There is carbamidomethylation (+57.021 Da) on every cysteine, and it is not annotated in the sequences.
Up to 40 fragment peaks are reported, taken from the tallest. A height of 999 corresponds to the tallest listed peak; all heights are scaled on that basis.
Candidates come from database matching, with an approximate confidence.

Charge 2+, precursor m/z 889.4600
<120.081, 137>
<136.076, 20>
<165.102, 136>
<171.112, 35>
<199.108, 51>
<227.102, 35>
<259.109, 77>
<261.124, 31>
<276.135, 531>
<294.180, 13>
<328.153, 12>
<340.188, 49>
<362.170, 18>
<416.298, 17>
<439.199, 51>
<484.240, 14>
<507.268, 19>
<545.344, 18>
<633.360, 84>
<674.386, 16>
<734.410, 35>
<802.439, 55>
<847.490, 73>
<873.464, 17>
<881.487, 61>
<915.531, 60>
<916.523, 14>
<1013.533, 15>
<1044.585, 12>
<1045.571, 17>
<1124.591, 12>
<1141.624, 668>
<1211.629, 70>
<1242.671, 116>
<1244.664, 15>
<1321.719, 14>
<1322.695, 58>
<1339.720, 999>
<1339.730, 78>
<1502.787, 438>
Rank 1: FQYPTPELQEELRK (99%)
Formula: C81H124N20O25 | Theoretical neutral mass: 1776.9046 Da | Precursor mass error: +0.4 ppm | Bond coverage: 9 of 13 | Precursor neutral mass: 1776.905 Da | Termini: one end was not made by the enzyme | Residues whose order the peaks leave open: F1-Q2, P6-E7, L12-K14
Assigned peaks: 120.081 F immonium; 136.076 Y immonium; 171.112 internal-PT-CO; 199.108 internal-PT; 227.102 internal-PE; 259.109 b(2)-NH3; 261.124 internal-YP; 276.135 b(2); 328.153 internal-TPE; 340.188 internal-PEL; 362.170 internal-YPT; 416.298 y(3); 439.199 b(3); 545.344 y(4); 674.386 y(5); 802.439 y(6); 915.531 y(7); 1124.591 y(9)-NH3; 1141.624 y(9); 1242.671 y(10); 1321.719 y(11)-H2O; 1322.695 y(11)-NH3; 1339.720 y(11); 1502.787 y(12)

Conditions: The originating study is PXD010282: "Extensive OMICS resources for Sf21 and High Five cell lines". The study's record names Spodoptera frugiperda and Trichoplusia ni. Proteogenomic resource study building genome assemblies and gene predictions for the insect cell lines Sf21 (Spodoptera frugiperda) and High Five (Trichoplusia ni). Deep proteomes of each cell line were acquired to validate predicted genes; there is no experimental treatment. Conditions of this sample: strain: High Five; material: cells; extract: tryptic peptides, high pH reversed-phase prefractionated; method: MaxQuant Andromeda peak list, HCD FTMS. The protease here was trypsin. Fragment m/z values are singly charged equivalents where a charge could be assigned, and as recorded otherwise.